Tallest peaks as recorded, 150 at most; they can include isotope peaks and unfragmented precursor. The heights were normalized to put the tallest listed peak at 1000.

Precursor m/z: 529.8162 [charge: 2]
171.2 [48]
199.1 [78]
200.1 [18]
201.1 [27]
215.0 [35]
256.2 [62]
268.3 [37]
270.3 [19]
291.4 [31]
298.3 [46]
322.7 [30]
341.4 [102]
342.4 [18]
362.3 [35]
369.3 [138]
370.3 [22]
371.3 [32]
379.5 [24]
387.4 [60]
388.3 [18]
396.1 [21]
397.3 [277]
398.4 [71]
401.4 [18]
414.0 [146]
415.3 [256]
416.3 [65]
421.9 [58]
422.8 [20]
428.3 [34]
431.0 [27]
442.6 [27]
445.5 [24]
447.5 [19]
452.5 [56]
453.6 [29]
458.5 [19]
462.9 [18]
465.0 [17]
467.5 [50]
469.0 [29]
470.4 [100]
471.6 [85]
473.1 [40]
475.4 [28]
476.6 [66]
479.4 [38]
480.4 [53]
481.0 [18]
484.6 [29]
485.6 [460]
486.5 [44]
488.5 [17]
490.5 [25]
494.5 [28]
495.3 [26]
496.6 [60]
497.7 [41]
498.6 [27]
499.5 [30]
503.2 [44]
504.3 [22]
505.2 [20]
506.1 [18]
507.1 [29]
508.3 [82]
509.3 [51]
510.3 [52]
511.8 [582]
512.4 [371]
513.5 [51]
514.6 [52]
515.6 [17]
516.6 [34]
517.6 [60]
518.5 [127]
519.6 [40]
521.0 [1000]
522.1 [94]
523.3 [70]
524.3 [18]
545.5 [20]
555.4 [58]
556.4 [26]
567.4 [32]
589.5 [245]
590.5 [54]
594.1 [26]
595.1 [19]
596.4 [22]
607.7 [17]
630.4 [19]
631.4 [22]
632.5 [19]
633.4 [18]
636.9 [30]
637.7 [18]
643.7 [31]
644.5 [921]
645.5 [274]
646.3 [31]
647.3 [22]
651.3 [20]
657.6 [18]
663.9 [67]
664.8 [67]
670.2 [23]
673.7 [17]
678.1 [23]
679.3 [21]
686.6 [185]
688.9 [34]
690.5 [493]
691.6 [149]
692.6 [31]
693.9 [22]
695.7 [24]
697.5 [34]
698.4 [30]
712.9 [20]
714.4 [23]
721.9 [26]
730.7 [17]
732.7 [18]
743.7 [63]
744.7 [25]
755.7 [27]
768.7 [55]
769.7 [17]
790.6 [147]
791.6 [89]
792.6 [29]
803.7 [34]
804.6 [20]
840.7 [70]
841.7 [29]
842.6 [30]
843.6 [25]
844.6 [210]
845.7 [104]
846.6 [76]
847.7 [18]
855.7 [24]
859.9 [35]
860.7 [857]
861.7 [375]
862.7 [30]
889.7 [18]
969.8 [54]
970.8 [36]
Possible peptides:
  VVGLTGGIASGK [almost certain]
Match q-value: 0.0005; Precursor neutral mass: 1057.618 Da
Explained peaks: 521.0 (precursor-H2O²⁺), 860.7 (y10), 690.5 (y8), 861.7 (y10 iso1), 589.5 (y7), 691.6 (y8 iso1), 369.3 (b4), 341.4 (a4), 470.4 (b5), 256.2 (b3), 452.5 (b5-H2O), 590.5 (y7 iso1), 171.2 (a2), 362.3 (y4), 803.7 (y9), 697.5 (b8), 291.4 (y3), 842.6 (y10-H2O), 475.4 (y5), 855.7 (b10), 370.3 (b4 iso1), 804.6 (y9 iso1)

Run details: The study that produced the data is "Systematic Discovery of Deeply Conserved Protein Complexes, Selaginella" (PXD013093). The sample material stems from Selaginella moellendorffii. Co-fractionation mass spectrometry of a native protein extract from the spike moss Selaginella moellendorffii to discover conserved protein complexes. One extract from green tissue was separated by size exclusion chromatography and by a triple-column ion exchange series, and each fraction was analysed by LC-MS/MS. Recorded for this sample: run type: fraction series; material: green tissue; extract: native protein extract, size exclusion chromatography; fraction: SEC fraction 23. Proteolysis was carried out with trypsin. These spectra were measured on Orbitrap Fusion Lumos. Fragment m/z values are accurate only to about 0.5.